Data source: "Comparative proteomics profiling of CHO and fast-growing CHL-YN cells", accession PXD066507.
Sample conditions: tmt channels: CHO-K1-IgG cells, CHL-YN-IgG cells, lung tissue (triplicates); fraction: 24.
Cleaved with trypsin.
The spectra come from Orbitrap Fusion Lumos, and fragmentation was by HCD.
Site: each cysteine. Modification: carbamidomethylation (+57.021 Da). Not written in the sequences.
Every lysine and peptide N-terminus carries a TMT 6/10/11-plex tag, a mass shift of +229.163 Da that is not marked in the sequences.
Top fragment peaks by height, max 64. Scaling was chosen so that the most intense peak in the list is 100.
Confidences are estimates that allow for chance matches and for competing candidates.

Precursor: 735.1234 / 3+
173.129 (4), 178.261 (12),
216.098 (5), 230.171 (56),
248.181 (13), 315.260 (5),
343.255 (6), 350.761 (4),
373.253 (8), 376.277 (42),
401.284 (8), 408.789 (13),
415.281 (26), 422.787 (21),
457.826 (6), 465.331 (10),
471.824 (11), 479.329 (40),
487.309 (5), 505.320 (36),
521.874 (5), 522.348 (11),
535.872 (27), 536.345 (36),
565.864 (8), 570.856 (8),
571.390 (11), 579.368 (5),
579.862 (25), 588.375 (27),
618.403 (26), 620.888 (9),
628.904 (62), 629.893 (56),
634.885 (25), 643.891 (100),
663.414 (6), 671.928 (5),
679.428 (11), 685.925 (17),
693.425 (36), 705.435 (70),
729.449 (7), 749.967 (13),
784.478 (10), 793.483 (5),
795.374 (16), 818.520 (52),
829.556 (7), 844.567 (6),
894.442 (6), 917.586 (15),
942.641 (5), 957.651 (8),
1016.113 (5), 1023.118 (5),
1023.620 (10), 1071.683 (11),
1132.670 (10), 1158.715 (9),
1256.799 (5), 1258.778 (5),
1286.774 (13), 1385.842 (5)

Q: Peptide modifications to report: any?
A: No reportable modification.

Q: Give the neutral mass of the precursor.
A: 2202.348 Da [(m/z − 1.00728) × 3].

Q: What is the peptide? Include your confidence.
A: LKELESQVLSLEK (99%)

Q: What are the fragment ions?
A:
376.277 y1+
505.320 y2+
618.403 y3+
705.435 y4+
818.520 y5+
917.586 y6+
1132.670 y8+
343.255 b1+
350.761 b2++
829.556 b3+
415.281 b3++
942.641 b4+
471.824 b4++
1071.683 b5+
536.345 b5++
1158.715 b6+
579.862 b6++
1286.774 b7+
643.891 b7++
1385.842 b8+
693.425 b8++
749.967 b9++
793.483 b10++
487.309 y2-H2O+
570.856 b6-H2O++
634.885 b7-H2O++
784.478 b10-H2O++
315.260 a1+
1258.778 a7+
729.449 p-NH3+++
216.098 int(SQ)
230.171 intact tag

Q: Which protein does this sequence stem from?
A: Ribosome-binding protein 1 (I79_001876, G3GVX1), residues 1083 to 1095; it is shared, with other genes numbering 2.